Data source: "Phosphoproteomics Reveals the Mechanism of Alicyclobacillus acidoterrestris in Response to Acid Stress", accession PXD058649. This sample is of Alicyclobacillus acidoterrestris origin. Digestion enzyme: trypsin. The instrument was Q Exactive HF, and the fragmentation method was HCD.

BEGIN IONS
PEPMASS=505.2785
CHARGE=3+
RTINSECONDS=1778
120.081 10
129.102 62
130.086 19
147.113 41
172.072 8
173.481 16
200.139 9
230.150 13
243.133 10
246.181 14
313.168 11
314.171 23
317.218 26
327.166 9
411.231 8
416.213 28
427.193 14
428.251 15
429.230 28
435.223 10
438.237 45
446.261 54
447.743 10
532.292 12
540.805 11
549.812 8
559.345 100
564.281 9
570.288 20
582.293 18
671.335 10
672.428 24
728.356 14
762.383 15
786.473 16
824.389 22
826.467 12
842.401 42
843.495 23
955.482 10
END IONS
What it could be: {"TKGEPGTGNIIEAVK": "99%"}
Elemental formula: C65H112N18O23; Monoisotopic mass: 1512.8148 Da; Precursor error: -0.7 ppm; Explained intensity: 80%; Bond coverage: 11 of 14; Protein: Pyridoxal 5'-phosphate synthase subunit PdxS (pdxS, T0CEH5); Position in protein: 148-162; Observed mass: 1512.814 Da
Marked peaks:
* 147.113 = y1
* 246.181 = y2
* 317.218 = y3
* 446.261 = y4
* 559.345 = y5
* 672.428 = y6
* 786.473 = y7
* 843.495 = y8
* 549.812 = y11 2+
* 230.150 = b2
* 416.213 = b4
* 570.288 = b6
* 671.335 = b7
* 728.356 = b8
* 842.401 = b9
* 955.482 = b10
* 129.102 = y1-H2O
* 130.086 = y1-NH3
* 428.251 = y4-H2O
* 429.230 = y4-NH3
* 826.467 = y8-NH3
* 540.805 = y11-H2O 2+
* 327.166 = b7-H2O 2+
* 824.389 = b9-H2O
* 172.072 = int(GN)
* 243.133 = int(IE)
* 314.171 = int(IEA)
* 427.193 = int(PGTGN)